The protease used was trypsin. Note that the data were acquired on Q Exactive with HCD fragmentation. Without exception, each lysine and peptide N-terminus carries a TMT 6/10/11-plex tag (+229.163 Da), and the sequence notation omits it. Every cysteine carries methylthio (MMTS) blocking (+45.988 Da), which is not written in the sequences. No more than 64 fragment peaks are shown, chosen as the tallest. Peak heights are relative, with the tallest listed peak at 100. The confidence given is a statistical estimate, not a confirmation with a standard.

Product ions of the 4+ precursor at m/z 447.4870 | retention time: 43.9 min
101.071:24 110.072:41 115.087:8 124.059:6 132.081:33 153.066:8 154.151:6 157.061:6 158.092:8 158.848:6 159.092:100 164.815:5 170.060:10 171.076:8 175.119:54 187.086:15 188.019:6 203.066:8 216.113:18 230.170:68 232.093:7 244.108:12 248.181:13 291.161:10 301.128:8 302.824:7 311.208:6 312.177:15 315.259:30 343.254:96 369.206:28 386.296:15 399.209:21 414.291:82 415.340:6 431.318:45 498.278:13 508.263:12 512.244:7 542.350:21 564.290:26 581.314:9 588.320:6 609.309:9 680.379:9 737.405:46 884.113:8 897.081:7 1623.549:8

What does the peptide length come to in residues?
A total of 14 residues.

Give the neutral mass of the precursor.
It comes to 1785.919 Da, via (m/z − 1.00728) × 4.

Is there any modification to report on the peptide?
Modified: yes (oxidation on M10).

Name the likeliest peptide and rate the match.
LAQSNGWGVM(+15.99)VSHR (secure, 99%)

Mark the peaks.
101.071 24 Imm-Q
110.072 41 Imm-H
115.087 8 unknown
124.059 6 unknown
132.081 33 unknown
153.066 8 unknown
154.151 6 unknown
157.061 6 unknown
158.092 8 y_1-NH3
158.848 6 unknown
159.092 100 Imm-W
164.815 5 unknown
170.060 10 unknown
171.076 8 unknown
175.119 54 y_1
187.086 15 unknown
188.019 6 unknown
203.066 8 unknown
216.113 18 internal GW-CO
230.170 68 cleaved tag
232.093 7 unknown
244.108 12 internal GW
248.181 13 unknown
291.161 10 unknown
301.128 8 internal GWG
302.824 7 unknown
311.208 6 unknown
312.177 15 y_2
315.259 30 a_1
343.254 96 b_1
369.206 28 unknown
386.296 15 a_2
399.209 21 y_3
414.291 82 b_2
415.340 6 unknown
431.318 45 unknown
498.278 13 y_4
508.263 12 unknown
512.244 7 unknown
542.350 21 b_3
564.290 26 unknown
581.314 9 y_5-CH4SO
588.320 6 unknown
609.309 9 unknown
680.379 9 y_6-CH4SO
737.405 46 y_7-CH4SO
884.113 8 unknown
897.081 7 unknown
1623.549 8 unknown

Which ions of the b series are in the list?
b1, b2 and b3.

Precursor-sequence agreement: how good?
Calculated m/z 447.4860 implies an error of +2.3 ppm.

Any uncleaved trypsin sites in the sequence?
The peptide contains none.